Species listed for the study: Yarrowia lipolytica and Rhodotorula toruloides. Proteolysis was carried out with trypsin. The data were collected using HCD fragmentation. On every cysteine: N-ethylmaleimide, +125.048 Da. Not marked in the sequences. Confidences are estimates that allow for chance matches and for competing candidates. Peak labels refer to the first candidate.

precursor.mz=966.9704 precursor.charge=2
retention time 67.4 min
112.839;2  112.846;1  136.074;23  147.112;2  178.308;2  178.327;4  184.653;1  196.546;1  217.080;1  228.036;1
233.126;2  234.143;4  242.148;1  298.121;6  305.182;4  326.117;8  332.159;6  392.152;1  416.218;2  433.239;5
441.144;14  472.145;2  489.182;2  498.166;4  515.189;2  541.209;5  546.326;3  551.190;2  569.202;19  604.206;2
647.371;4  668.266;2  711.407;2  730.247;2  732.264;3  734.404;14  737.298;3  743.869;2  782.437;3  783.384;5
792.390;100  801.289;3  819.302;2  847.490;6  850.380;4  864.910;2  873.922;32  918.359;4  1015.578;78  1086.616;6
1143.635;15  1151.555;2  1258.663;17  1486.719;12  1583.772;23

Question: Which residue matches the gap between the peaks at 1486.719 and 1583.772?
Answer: The gap amounts to 97.053; the matching residue is proline (P) at residue mass 97.053.

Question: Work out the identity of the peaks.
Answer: 147.112 is y1 +K, 234.143 is y2 +S, 305.182 is y3 +A, 433.239 is y4 +Q, 546.326 is y5 +L, 647.371 is y6 +T, 734.404 is y7 +S, 847.490 is y8 +L, 1015.578 is y10 +PA, 1086.616 is y11 +A, 1143.635 is y12 +G, 1258.663 is y13 +D, 1486.719 is y14 +C, 743.869 is y14++, 1583.772 is y15 +P, 792.390 is y15++, 873.922 is y16++ +Y, 918.359 is b8, 416.218 is y4-NH3, 783.384 is y15-H2O++, 864.910 is y16-H2O++, 332.159 is b3-H2O, 242.148 is int(LQ), 298.121 is int(PC-CO), 326.117 is int(PC), 441.144 is int(PCD), 489.182 is int(YPC), 498.166 is int(PCDG), 569.202 is int(PCDGA), 604.206 is int(YPCD), 136.074 is immonium Y

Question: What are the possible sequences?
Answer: VSYPCDGAPALSTLQASK (confident, 99%)

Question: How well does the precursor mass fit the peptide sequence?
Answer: Taking 966.9722 as the calculated m/z, the error equals -1.9 ppm.

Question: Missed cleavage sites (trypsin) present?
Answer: The peptide contains none.